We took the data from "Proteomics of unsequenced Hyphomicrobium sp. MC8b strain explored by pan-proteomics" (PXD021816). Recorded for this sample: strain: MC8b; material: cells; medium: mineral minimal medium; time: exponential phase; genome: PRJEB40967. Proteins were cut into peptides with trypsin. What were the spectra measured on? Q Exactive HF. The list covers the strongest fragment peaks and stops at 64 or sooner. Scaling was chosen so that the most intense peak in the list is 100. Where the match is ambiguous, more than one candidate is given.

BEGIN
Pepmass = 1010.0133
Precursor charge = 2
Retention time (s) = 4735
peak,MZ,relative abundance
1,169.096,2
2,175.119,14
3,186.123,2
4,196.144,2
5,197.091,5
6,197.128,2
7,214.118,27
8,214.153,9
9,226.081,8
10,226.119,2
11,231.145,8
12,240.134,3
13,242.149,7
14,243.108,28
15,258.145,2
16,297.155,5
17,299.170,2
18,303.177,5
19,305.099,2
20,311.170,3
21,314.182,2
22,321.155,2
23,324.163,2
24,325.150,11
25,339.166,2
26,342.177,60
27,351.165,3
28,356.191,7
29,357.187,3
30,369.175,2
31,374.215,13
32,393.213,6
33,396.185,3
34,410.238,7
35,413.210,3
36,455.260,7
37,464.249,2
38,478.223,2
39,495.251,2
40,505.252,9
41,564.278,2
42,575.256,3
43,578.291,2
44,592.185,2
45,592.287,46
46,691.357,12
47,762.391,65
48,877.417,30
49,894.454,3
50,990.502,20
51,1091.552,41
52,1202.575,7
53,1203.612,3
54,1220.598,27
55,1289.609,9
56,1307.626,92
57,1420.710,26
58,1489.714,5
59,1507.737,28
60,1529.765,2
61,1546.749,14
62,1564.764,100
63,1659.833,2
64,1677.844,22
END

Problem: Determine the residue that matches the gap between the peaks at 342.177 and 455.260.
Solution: Taking the difference yields 113.083, in agreement with leucine or isoleucine (L/I), residue mass 113.084.

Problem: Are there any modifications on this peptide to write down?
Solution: No modifications to list.

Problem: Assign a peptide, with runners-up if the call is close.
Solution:
1. VNQIGSLSETLDAVSMAQR | high, 99%

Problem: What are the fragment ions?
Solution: 175.119 (y_1), 186.123 (a_2), 197.091 (b_2-NH3), 214.118 (b_2), 214.153 (int(QI-CO)), 240.134 (int(IGS-H2O)), 242.149 (int(QI)), 243.108 (int(NQ)), 258.145 (int(IGS)), 299.170 (int(QIG)), 303.177 (y_2), 314.182 (a_3), 324.163 (b_3-H2O), 325.150 (b_3-NH3), 342.177 (b_3), 356.191 (int(NQI)), 357.187 (y_3-NH3), 374.215 (y_3), 455.260 (b_4), 495.251 (b_5-NH3), 505.252 (y_4), 575.256 (y_5-NH3), 592.287 (y_5), 691.357 (y_6), 762.391 (y_7), 877.417 (y_8), 894.454 (y_17-H2O^2+), 990.502 (y_9), 1091.552 (y_10), 1202.575 (y_11-H2O), 1220.598 (y_11), 1289.609 (y_12-H2O), 1307.626 (y_12), 1420.710 (y_13), 1507.737 (y_14), 1546.749 (y_15-H2O), 1564.764 (y_15), 1659.833 (y_16-H2O), 1677.844 (y_16)

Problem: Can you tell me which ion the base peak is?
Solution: m/z 1564.764 is assigned as y_15, that is, the last 15 residues (GSLSETLDAVSMAQR), charge 1+.

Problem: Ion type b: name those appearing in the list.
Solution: b2, b3 and b4.